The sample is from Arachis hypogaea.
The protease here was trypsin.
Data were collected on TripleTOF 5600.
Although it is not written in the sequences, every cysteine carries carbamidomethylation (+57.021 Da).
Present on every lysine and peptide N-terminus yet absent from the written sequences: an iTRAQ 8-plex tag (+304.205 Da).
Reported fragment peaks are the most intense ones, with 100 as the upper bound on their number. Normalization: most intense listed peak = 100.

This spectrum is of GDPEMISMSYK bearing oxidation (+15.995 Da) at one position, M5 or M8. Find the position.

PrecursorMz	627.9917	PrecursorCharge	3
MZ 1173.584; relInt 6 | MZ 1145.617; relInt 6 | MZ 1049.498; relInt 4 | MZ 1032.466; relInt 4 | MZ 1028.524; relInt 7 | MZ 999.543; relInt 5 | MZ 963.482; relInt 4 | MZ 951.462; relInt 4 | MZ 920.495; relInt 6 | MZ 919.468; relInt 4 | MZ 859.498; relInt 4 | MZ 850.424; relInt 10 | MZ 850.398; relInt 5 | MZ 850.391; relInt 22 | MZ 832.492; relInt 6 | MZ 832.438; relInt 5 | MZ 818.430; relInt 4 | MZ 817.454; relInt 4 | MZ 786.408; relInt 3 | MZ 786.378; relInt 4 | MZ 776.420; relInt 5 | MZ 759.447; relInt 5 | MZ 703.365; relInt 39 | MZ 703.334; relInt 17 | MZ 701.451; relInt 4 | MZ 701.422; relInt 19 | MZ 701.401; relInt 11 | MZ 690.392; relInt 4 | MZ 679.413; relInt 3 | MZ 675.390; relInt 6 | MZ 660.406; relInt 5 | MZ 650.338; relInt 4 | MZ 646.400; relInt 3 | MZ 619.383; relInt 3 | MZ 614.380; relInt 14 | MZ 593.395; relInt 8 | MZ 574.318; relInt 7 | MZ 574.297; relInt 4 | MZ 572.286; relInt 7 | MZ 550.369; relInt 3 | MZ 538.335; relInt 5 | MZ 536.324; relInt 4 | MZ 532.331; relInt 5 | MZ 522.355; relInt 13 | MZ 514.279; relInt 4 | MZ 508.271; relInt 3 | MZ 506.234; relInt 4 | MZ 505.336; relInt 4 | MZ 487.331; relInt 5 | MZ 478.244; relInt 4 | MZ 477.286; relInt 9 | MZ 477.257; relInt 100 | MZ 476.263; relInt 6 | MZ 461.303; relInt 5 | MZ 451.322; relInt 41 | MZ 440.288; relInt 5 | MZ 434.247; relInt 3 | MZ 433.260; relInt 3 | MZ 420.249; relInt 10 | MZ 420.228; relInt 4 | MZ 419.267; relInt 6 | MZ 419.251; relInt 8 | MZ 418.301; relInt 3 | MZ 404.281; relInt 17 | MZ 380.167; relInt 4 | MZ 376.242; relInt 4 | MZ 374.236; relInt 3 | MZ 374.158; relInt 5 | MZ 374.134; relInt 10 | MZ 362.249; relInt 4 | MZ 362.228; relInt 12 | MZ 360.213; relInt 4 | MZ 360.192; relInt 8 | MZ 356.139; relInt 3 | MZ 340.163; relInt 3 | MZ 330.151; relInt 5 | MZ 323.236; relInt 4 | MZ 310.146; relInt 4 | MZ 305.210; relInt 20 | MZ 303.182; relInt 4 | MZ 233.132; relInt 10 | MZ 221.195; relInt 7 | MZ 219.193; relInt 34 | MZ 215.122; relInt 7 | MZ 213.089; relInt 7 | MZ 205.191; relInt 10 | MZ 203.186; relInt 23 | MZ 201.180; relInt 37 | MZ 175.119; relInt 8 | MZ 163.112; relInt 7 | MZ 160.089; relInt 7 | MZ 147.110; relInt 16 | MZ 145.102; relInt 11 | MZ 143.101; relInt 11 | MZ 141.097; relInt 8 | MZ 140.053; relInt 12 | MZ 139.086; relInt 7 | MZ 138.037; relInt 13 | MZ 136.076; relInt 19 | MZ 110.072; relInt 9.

Putting the modification on M5 matches y(4) at 832.438, b(5) at 850.391 and y(5) at 919.468; putting it on M8 does not. The peptide is GDPEM[Oxidation]ISMSYK; the site is M5.

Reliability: confident
Peak identities: y(1) = 451.322, y(2) = 614.380, y(3) = 701.422, y(4) = 832.438, y(5) = 919.468, b(1) = 362.228, b(2) = 477.257, b(3) = 574.318, b(4) = 703.365, b(5) = 850.391, b(6) = 963.482, y(6)-NH3 2+ = 508.271, imm. Y = 136.076, tag ion = 305.210